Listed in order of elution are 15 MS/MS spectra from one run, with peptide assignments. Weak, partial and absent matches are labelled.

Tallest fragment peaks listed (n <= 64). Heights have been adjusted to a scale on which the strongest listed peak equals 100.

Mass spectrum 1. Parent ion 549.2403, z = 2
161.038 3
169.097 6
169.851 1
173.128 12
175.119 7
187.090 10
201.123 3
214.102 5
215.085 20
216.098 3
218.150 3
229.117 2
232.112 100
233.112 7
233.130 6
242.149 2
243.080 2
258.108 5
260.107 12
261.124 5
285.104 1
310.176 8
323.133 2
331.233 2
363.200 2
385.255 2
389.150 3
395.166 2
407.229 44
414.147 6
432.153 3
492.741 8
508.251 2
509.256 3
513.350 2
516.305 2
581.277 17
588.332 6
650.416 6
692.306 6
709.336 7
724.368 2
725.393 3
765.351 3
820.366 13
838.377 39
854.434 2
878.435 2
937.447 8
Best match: C(cam)VEQC(pam)PYK
Certainty: high
Calculated mass: 1096.4682 Da
Observed mass: 1096.466 Da
Annotated peaks: 201.123: internal VE-CO, 229.117: internal VE, 232.112: a2, 233.112: a2 isotope, 233.130: internal PY-CO, 258.108: internal EQ, 260.107: b2, 261.124: internal PY, 310.176: y2, 389.150: b3, 407.229: y3, 414.147: internal EQC(pam)-H2O, 432.153: internal EQC(pam), 581.277: y4, 692.306: y5-NH3, 709.336: y5, 820.366: y6-H2O, 838.377: y6, 937.447: y7

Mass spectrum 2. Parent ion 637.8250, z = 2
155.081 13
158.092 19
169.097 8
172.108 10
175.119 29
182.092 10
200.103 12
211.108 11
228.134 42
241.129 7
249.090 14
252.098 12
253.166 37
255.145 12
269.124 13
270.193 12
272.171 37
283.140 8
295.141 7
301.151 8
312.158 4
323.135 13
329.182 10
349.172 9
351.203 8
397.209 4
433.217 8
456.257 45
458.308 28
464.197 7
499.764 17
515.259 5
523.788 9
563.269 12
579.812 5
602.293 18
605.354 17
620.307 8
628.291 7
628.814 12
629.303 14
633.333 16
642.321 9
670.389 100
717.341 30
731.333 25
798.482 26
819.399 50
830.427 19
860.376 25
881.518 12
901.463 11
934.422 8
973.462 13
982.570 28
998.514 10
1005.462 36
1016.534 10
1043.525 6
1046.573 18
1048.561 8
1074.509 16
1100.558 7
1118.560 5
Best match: unknown
Observed mass: 1273.635 Da

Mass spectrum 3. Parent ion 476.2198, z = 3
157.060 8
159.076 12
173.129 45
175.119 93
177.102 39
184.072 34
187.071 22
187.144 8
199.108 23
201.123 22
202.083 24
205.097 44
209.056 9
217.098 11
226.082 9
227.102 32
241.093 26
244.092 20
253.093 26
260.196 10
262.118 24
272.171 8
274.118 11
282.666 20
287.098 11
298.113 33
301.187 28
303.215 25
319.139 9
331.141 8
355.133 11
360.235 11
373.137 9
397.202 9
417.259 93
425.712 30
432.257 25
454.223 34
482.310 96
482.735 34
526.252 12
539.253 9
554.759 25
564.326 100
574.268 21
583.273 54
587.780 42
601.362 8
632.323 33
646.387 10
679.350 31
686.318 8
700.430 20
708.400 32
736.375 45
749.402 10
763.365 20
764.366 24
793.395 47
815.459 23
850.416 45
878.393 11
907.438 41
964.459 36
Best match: AGVLSNGHGNGSGNDA
Certainty: low
Observed mass: 1425.638 Da
Annotated peaks: 187.071: y2-H2O, 397.202: b9(2+), 454.223: b10(2+), 482.735: b11(2+), 526.252: b12(2+), 554.759: b13(2+), 736.375: b8, 793.395: b9, 907.438: b10, 964.459: b11

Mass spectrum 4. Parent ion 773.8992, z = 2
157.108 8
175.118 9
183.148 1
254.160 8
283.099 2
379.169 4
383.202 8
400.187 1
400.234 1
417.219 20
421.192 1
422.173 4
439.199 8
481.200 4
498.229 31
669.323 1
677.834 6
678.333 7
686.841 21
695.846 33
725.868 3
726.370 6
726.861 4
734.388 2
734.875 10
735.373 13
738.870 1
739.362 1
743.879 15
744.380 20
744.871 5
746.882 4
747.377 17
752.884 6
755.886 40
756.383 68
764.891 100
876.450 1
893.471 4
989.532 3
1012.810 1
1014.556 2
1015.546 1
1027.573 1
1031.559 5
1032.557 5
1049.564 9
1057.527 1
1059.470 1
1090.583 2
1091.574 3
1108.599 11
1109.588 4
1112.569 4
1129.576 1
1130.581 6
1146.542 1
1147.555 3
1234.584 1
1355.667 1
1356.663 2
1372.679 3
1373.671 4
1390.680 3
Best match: RPEDGIVLIDQNR + a sodium ion in place of a proton (+21.982 Da) (site open)
Certainty: high
Observed mass: 1545.784 Da
Annotated peaks: 157.108: y1-H2O, 175.118: y1, 254.160: b2, 383.202: b3, 417.219: y3, 481.200: b4-NH3, 498.229: b4, 677.834: b12-H2O(2+), 678.333: b12-NH3(2+), 686.841: b12(2+), 695.846: y12(2+), 764.891: prec-H2O(2+), 1031.559: y9-H2O, 1032.557: y9-H2O isotope, 1049.564: y9, 1112.569: b10-H2O, 1130.581: b10, 1372.679: b12, 1373.671: y12-NH3, 1390.680: y12

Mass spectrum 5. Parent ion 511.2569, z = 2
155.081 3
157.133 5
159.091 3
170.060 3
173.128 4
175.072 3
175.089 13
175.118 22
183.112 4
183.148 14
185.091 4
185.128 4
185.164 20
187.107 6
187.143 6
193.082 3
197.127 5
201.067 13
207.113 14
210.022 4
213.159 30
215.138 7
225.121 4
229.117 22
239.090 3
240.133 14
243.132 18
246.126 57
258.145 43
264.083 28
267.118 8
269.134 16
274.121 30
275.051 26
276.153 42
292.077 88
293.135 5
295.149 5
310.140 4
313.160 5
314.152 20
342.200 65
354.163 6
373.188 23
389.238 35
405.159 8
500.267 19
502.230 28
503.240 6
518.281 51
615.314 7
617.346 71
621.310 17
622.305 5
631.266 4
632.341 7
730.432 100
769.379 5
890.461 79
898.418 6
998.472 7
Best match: MC(cam)LVE(me)VEK
Certainty: low
Lower-ranked matches: MC(cam)LVEVE(me)K (very low)
Observed mass: 1020.499 Da
Annotated peaks, assuming the first: 185.164: internal LV-CO, 213.159: internal LV, 215.138: internal VE(me)-CO, 225.121: internal VE(me)-H2O, 229.117: internal VE, 243.132: internal VE(me), 246.126: internal C(cam)L-CO, 258.145: y2-H2O, 264.083: a2, 274.121: internal C(cam)L, 276.153: y2, 292.077: b2, 342.200: internal VE(me)V, 373.188: internal C(cam)LV, 405.159: b3, 500.267: y4-H2O, 518.281: y4, 617.346: y5, 730.432: y6, 890.461: y7

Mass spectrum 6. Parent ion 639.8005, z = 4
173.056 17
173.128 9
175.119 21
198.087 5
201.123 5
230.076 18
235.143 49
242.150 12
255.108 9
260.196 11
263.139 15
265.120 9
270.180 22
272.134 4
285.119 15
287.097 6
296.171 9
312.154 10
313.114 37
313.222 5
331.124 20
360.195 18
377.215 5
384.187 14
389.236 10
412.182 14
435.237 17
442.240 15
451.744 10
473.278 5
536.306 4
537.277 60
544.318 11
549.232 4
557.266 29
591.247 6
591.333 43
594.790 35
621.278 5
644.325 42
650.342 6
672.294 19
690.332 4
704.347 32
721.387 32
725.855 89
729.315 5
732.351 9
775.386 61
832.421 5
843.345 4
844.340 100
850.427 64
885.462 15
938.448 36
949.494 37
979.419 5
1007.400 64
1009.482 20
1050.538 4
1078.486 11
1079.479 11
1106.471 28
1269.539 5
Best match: DRGIN(deam)DGDYVYVDGNPVDRPYR
Certainty: very high
Calculated mass: 2555.1677 Da
Observed mass: 2555.173 Da
Annotated peaks: 173.056: internal DG, 175.119: y1, 235.143: internal YV-CO, 255.108: b2-NH3, 263.139: internal YV, 272.134: b2, 287.097: internal DGN, 296.171: y4(2+), 312.154: internal PVD, 435.237: y3, 442.240: b4, 451.744: y7(2+), 537.277: y9(2+), 557.266: b5, 591.333: y4, 594.790: y10(2+), 644.325: y11(2+), 672.294: b6, 725.855: y12(2+), 729.315: b7, 775.386: y13(2+), 844.340: b8, 885.462: y7-NH3, 1007.400: b9, 1106.471: b10, 1269.539: b11

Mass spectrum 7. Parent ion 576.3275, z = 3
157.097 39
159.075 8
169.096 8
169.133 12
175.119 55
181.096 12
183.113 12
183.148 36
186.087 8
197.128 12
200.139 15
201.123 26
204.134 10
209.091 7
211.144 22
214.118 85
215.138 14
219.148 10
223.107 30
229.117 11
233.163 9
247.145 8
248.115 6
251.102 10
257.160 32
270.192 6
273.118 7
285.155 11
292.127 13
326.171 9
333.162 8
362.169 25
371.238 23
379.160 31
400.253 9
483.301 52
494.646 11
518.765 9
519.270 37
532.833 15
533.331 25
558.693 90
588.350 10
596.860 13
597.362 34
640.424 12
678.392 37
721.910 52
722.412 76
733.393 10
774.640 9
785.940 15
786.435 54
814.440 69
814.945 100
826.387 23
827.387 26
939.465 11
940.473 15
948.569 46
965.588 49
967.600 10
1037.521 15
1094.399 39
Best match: VGGASYQVPVE(me)IR(me)PAR
Certainty: moderate
Observed mass: 1725.961 Da
Annotated peaks: 157.097: b2, 175.119: y1, 186.087: internal GGA, 214.118: b3, 257.160: a4, 273.118: internal GGAS, 285.155: b4, 379.160: internal SYQ, 483.301: y8(2+), 532.833: y9(2+), 588.350: y10-NH3(2+), 596.860: y10(2+), 678.392: y11(2+), 721.910: y12(2+), 722.412: y12(2+) isotope, 785.940: y14(2+), 814.440: y15(2+), 814.945: y15(2+) isotope, 948.569: y8-NH3, 965.588: y8

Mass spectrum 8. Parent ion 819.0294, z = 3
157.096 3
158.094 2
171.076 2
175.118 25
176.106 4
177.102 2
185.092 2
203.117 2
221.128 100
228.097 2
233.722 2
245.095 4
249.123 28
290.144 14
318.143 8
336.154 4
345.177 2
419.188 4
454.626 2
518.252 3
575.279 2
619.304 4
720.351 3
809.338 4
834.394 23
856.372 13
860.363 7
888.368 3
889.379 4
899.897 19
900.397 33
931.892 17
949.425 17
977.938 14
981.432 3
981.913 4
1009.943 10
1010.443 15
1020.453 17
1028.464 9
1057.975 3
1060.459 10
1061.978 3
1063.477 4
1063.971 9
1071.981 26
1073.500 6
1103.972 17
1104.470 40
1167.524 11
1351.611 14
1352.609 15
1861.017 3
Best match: TFSTGVNGTPM(ox)PSFADSTTVDER + a sodium ion in place of a proton (+21.982 Da) (site open)
Certainty: low
Observed mass: 2454.066 Da
Annotated peaks: 157.096: internal GV, 158.094: y1-NH3, 175.118: y1, 185.092: internal PS, 221.128: a2, 245.095: internal PM(ox), 249.123: b2, 318.143: b3-H2O, 336.154: b3, 345.177: internal STGV, 419.188: y3, 518.252: y4, 575.279: b6-H2O, 619.304: y5, 720.351: y6, 899.897: y17-CH4SO(2+), 900.397: y17-CH4SO(2+) isotope, 931.892: y17(2+), 949.425: y18-CH4SO(2+), 977.938: y19-CH4SO(2+), 981.432: y18(2+), 1009.943: y19(2+), 1010.443: y19(2+) isotope, 1028.464: y20-CH4SO(2+), 1060.459: y20(2+), 1071.981: y21-CH4SO(2+), 1103.972: y21(2+), 1104.470: y21(2+) isotope

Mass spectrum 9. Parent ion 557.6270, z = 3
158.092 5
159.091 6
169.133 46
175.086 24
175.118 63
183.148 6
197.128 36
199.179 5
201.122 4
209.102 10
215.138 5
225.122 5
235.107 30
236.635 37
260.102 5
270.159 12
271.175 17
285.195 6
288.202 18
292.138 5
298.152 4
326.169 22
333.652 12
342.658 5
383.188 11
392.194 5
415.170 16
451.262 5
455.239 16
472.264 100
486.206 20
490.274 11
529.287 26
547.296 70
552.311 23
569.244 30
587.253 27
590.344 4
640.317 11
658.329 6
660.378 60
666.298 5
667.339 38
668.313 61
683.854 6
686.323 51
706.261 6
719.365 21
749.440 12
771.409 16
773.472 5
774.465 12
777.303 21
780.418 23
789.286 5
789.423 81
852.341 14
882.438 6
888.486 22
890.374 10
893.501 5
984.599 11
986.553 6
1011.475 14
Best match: no reliable match
Observed mass: 1669.859 Da

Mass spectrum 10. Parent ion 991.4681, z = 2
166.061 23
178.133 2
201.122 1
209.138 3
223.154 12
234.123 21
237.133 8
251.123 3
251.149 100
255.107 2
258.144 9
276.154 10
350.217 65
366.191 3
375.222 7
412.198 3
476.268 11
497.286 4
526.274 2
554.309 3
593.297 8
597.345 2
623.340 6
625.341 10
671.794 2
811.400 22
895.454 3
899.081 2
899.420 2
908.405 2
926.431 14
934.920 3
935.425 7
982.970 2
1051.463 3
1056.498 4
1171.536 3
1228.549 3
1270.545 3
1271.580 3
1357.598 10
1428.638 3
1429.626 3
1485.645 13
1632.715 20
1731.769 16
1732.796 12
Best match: IHVIGASNEQNGMFSVEK with a sodium ion in place of a proton (+21.982 Da) (unlocalised)
Certainty: low
Observed mass: 1980.922 Da
Annotated peaks: 209.138: internal HV-CO, 223.154: a2, 237.133: internal HV, 251.149: b2, 258.144: y2-H2O, 276.154: y2, 350.217: b3, 375.222: y3, 926.431: b9-NH3, 934.920: y17(2+), 1632.715: y15

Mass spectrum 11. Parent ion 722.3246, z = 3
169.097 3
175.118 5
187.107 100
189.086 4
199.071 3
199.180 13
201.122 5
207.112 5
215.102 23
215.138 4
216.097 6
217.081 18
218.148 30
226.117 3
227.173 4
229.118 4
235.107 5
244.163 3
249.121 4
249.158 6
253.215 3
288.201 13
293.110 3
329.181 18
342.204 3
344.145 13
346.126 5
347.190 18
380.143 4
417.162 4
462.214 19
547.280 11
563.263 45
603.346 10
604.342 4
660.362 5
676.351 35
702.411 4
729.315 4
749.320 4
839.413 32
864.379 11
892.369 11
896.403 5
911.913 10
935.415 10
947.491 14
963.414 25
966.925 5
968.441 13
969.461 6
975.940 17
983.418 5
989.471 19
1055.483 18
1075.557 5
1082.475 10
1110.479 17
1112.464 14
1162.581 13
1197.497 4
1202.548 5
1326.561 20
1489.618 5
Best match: N(deam)VENDRYAFSEYISEEAK
Certainty: very high
Calculated mass: 2163.9597 Da
From protein: 2-oxoacid:ferredoxin oxidoreductase, beta subunit (forB, A0A0K2G8D4)
Observed mass: 2163.952 Da
Annotated peaks: 187.107: a2, 189.086: internal SE-CO, 199.071: internal SE-H2O, 201.122: y2-NH3, 207.112: internal YA-CO, 215.102: b2, 217.081: internal SE, 218.148: y2, 229.118: internal VE, 235.107: internal YA, 293.110: internal EY, 329.181: y3-H2O, 344.145: b3, 346.126: internal SEE, 347.190: y3, 380.143: internal SEY, 417.162: internal SEEA, 563.263: y5, 676.351: y6, 729.315: b6, 839.413: y7, 864.379: a7, 892.369: b7, 935.415: a8, 963.414: b8, 966.925: y16-H2O(2+), 968.441: y8, 975.940: y16(2+), 1055.483: y9, 1110.479: b9, 1197.497: b10, 1202.548: y10, 1326.561: b11, 1489.618: b12

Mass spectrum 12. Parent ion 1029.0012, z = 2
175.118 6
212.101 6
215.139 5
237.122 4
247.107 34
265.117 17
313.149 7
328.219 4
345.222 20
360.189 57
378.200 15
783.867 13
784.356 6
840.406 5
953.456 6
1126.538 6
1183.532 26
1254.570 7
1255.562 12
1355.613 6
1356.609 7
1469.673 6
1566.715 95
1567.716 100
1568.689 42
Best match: YTILPNTAGC(cam)YTVED(me)AVR
Certainty: low
Lower-ranked matches: YTILPNTAGC(cam)YTVE(me)DAVR (very low)
From protein: Thiazole synthase (thiG, A0A0K2GH65)
Observed mass: 2055.988 Da
Annotated peaks, assuming the first: 175.118: y1, 212.101: internal PN, 215.139: internal TI, 237.122: a2, 247.107: b2-H2O, 265.117: b2, 313.149: internal PNT, 328.219: internal TIL, 345.222: y3, 360.189: b3-H2O, 378.200: b3, 783.867: y14(2+), 840.406: y15(2+), 1183.532: y10, 1254.570: b11, 1355.613: b12, 1356.609: b12 isotope, 1469.673: y13, 1566.715: y14, 1567.716: y14 isotope

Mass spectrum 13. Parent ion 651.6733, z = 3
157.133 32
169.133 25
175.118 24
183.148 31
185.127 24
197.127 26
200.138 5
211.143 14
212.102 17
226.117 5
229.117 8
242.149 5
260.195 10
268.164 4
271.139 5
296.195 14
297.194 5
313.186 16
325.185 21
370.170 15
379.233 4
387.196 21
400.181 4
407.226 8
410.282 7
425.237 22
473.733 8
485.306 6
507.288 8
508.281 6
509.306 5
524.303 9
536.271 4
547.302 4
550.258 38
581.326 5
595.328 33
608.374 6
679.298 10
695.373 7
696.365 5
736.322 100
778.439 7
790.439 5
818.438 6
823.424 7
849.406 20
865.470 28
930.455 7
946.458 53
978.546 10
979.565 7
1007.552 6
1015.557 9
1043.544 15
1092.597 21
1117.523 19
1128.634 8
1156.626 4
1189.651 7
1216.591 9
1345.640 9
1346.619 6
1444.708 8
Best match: ALQPVVEVGNPLGEYPDR
Certainty: very high
Calculated mass: 1952.0003 Da
From protein: Putative Nitrite oxidoreductase, alpha subunit (NITMOv2_4534, A0A0K2GIY8)
Observed mass: 1951.998 Da
Annotated peaks: 157.133: a2, 169.133: internal PV-CO, 175.118: y1, 183.148: internal PL-CO, 185.127: b2, 197.127: internal PV, 211.143: internal PL, 212.102: internal NP, 226.117: internal QP, 229.117: internal VE, 242.149: internal LQ, 268.164: internal PLG, 271.139: internal VGN, 296.195: internal PVV, 313.186: b3, 325.185: internal QPV, 370.170: y3-NH3, 387.196: y3, 400.181: internal EVGN, 425.237: internal PVVE, 473.733: y8(2+), 509.306: b5, 524.303: internal PVVEV, 550.258: y4, 581.326: internal PVVEVG, 608.374: b6, 679.298: y5, 736.322: y6, 849.406: y7, 946.458: y8, 1007.552: b10, 1117.523: y10, 1216.591: y11, 1345.640: y12, 1444.708: y13

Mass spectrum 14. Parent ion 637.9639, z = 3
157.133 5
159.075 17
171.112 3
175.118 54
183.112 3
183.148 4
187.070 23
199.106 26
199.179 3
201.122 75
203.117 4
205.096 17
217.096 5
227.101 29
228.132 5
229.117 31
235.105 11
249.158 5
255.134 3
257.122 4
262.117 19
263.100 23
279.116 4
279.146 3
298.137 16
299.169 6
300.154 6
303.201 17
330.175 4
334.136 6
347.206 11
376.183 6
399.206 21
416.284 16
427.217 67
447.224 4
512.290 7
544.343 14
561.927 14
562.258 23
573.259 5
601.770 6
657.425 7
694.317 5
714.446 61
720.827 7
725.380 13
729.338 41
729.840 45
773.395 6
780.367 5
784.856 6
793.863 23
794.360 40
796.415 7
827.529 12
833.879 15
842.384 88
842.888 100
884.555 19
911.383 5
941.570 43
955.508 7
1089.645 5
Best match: VEPEAIEYGENFISHR with a sodium ion in place of a proton (+21.982 Da) (unlocalised)
Certainty: low
Observed mass: 1910.870 Da
Annotated peaks: 175.118: y1, 201.122: a2, 229.117: b2, 298.137: internal PEA, 399.206: y3, 512.290: y4, 561.927: y14(3+), 562.258: y14(3+) isotope, 720.827: y12-NH3(2+), 729.338: y12(2+), 729.840: y12(2+) isotope, 773.395: y6, 784.856: y13-H2O(2+), 793.863: y13(2+), 794.360: y13(2+) isotope, 833.879: y14-NH3(2+), 842.384: y14(2+), 842.888: y14(2+) isotope

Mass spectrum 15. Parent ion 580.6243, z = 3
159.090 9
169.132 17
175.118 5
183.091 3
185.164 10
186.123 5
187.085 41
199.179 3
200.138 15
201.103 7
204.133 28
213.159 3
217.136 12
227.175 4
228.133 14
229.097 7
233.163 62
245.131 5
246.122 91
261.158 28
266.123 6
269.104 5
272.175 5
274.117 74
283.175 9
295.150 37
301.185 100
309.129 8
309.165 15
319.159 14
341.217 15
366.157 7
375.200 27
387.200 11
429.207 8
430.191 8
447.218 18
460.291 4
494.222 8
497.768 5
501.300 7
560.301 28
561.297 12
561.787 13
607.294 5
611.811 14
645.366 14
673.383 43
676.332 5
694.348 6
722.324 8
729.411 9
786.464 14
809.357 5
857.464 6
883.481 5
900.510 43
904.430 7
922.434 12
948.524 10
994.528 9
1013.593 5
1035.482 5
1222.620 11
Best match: SWLMPMHQLDSLPGK
Certainty: moderate
Observed mass: 1738.851 Da
Annotated peaks: 159.090: Imm-W, 186.123: y2-H2O, 204.133: y2, 246.122: a2, 274.117: b2, 283.175: y3-H2O, 301.185: y3, 366.157: internal PMH, 387.200: b3, 497.768: y9(2+), 501.300: y5, 611.811: y11(2+), 722.324: internal PMHQLD, 729.411: y7, 857.464: y8, 994.528: y9, 1222.620: y11

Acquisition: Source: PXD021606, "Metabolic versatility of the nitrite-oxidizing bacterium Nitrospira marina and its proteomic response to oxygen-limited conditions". Source species: Nitrospira marina Nb-295. Nitrospira marina Nb-295 genome was analysed and its physiology tested; the proteome was compared between cultures grown at atmospheric O2 (~200 µM) and O2-limiting conditions (~5.6 µM). Cells were harvested in exponential growth from replicate cultures of each treatment and analysed by shotgun proteomics with spectral counting. Sample conditions: strain: Nb-295; material: cells. Proteolytic enzyme: trypsin. Mass spectrometer: Q Exactive.